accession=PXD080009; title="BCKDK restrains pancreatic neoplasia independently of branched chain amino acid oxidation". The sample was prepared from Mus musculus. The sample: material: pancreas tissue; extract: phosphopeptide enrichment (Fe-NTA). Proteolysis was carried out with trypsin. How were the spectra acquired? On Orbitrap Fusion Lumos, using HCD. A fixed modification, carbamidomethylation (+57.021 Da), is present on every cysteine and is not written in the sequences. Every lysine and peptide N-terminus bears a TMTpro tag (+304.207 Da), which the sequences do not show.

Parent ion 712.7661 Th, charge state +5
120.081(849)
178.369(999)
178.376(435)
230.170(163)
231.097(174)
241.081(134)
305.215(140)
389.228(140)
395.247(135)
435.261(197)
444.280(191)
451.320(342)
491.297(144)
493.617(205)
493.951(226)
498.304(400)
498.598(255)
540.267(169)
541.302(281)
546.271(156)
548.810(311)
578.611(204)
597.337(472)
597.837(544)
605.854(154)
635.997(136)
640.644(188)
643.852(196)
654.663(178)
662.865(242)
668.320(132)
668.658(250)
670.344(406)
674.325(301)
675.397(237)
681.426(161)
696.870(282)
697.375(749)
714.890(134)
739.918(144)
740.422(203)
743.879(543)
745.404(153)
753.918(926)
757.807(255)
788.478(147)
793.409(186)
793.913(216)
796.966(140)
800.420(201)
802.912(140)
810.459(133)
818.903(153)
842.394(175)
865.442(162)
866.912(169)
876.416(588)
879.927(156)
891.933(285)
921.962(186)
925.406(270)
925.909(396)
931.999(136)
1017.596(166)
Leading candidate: KEDDLDS(ph)LINEIFEEPDFDRK
Certainty: 0.99
Other candidates: nothing close
Calculated monoisotopic mass: 3558.7953 Da
Error: -0.3 ppm
Protein match: Cilia- and flagella-associated protein 418 (Cfap418, Q3UJP5)
Species: Mus musculus
Measured neutral mass: 3558.794 Da
Stretches of unproven order: K1-D3, L5-D6, S7-L8, N10-E11, P16-D17, F18-R20
Fragment matches:
120.081(849) immonium F
178.369(999) ?
178.376(435) ?
230.170(163) ?
231.097(174) ?
241.081(134) ?
305.215(140) intact tag
389.228(140) ?
395.247(135) ?
435.261(197) y4^2
444.280(191) ?
451.320(342) y1
491.297(144) b3^2
493.617(205) ?
493.951(226) ?
498.304(400) ?
498.598(255) ?
540.267(169) ?
541.302(281) y6^2
546.271(156) ?
548.810(311) b4^2
578.611(204) ?
597.337(472) ?
597.837(544) ?
605.854(154) ?
635.997(136) ?
640.644(188) ?
643.852(196) ?
654.663(178) ?
662.865(242) b6^2
668.320(132) ?
668.658(250) ?
670.344(406) y8^2
674.325(301) ?
675.397(237) ?
681.426(161) ?
696.870(282) ?
697.375(749) b7-H3PO4^2
714.890(134) ?
739.918(144) ?
740.422(203) ?
743.879(543) y9^2
745.404(153) ?
753.918(926) b8-H3PO4^2
757.807(255) ?
788.478(147) ?
793.409(186) ?
793.913(216) ?
796.966(140) ?
800.420(201) y10^2
802.912(140) b8^2
810.459(133) b9-H3PO4^2
818.903(153) ?
842.394(175) ?
865.442(162) ?
866.912(169) ?
876.416(588) ?
879.927(156) ?
891.933(285) ?
921.962(186) y12^2
925.406(270) ?
925.909(396) ?
931.999(136) b11-H3PO4^2
1017.596(166) ?